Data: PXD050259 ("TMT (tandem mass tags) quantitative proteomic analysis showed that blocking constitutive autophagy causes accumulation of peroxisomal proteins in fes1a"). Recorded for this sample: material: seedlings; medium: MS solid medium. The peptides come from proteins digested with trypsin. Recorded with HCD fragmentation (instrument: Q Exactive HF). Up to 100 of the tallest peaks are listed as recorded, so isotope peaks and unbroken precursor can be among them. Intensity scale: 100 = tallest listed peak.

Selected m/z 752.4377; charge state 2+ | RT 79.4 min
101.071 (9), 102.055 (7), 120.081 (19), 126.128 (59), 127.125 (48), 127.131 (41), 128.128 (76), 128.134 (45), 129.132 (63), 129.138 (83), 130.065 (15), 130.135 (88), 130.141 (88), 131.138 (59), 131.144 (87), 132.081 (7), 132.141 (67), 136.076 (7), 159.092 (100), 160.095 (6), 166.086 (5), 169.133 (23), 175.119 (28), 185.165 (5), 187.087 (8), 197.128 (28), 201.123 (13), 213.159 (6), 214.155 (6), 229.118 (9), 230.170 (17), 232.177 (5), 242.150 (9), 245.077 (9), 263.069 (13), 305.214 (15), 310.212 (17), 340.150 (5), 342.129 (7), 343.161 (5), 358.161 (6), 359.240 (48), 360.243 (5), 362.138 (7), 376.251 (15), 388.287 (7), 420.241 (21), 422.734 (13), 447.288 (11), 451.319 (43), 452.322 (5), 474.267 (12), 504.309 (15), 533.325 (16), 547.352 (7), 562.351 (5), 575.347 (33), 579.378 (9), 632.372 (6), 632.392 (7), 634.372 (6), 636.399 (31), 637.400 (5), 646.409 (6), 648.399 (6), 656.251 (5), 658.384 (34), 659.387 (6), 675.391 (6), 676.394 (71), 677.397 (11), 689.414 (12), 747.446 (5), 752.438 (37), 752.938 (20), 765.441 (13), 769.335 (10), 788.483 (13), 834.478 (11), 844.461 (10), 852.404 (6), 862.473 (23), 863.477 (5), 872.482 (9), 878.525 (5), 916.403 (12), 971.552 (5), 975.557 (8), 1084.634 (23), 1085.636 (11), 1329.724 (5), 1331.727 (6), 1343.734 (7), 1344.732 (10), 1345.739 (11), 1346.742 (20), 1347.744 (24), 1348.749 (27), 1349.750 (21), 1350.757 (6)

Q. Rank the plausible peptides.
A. [TMTpro]-DLVGVLEDAIR
Posterior probability: 0.99

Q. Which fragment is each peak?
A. 130.141 is reporter ion, 130.135 is reporter ion, 131.144 is reporter ion, 129.138 is reporter ion, 128.128 is reporter ion, 132.141 is reporter ion, 129.132 is reporter ion, 131.138 is reporter ion, 126.128 is reporter ion, 127.125 is reporter ion, 359.240 is y3, 128.134 is reporter ion, 127.131 is reporter ion, 752.438 is p 2+, 175.119 is y1, 1084.634 is y10, 420.241 is b1, 752.938 is p 2+ isotope, 533.325 is b2, 305.214 is tag ion, 788.483 is b5, 689.414 is b4, 474.267 is y4, 1085.636 is y10 isotope, 872.482 is y8, 102.055 is immonium E, 632.392 is b3, 360.243 is y3 isotope, 971.552 is y9
Apparently also in the isolation window: [TMTpro]-AAGATWIQLDEPVLVM[Oxidation]DLEGQK[TMTpro]/4 at m/z 752.91, with 447.288 is b2, 451.319 is y1, 504.309 is b3, 575.347 is b4, 579.378 is y2, 636.399 is y3, 676.394 is b5, 765.441 is y4, 862.473 is b6, 878.525 is y5, 975.557 is b7, 1331.727 is b10